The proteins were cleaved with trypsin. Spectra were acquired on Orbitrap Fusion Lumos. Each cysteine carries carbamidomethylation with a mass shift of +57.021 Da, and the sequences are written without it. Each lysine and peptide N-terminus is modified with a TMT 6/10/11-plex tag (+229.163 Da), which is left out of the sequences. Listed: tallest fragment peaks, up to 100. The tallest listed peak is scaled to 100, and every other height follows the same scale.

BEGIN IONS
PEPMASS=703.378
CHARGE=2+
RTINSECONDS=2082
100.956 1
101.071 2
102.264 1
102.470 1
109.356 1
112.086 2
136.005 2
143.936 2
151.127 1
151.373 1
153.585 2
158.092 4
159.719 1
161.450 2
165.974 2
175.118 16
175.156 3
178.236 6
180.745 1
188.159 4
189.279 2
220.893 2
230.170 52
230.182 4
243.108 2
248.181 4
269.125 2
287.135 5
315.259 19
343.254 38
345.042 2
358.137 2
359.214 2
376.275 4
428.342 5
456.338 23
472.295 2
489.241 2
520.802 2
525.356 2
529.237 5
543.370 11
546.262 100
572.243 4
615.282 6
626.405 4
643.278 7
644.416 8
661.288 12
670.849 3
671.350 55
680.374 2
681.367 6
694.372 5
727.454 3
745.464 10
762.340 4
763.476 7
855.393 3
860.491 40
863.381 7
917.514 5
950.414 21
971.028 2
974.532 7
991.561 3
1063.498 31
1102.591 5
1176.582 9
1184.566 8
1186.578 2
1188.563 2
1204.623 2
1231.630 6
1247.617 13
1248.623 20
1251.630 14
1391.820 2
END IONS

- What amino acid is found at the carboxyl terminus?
  Arginine (R)

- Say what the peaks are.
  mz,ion
175.118,y1+
489.241,y4+
546.262,y5+
661.288,y6+
762.340,y7+
863.381,y8+
950.414,y9+
1063.498,y10+
343.254,b1+
456.338,b2+
543.370,b3+
644.416,b4+
745.464,b5+
860.491,b6+
917.514,b7+
974.532,b8+
1102.591,b9+
1231.630,b10+
158.092,y1-NH3+
287.135,y2-NH3+
529.237,y5-NH3+
643.278,y6-H2O+
525.356,b3-H2O+
626.405,b4-H2O+
727.454,b5-H2O+
315.259,a1+
428.342,a2+
694.372,parent-H2O++
243.108,int(GGQ)
358.137,int(N[Deamidated]GGQ)
101.071,imm(Q)
112.086,imm(R-NH3)
230.170,cleaved tag

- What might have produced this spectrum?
  IISTTN[Deamidated]GGQER
Chance of being right: 0.99

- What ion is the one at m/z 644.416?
  The ion b4+ gives the peak at m/z 644.416; it corresponds to the first 4 residues (IIST), charge 1+.

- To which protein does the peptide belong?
  Amine oxidase (MAOB, A0ABI7VS46), residues 200 to 210.

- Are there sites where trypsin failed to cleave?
  None were missed.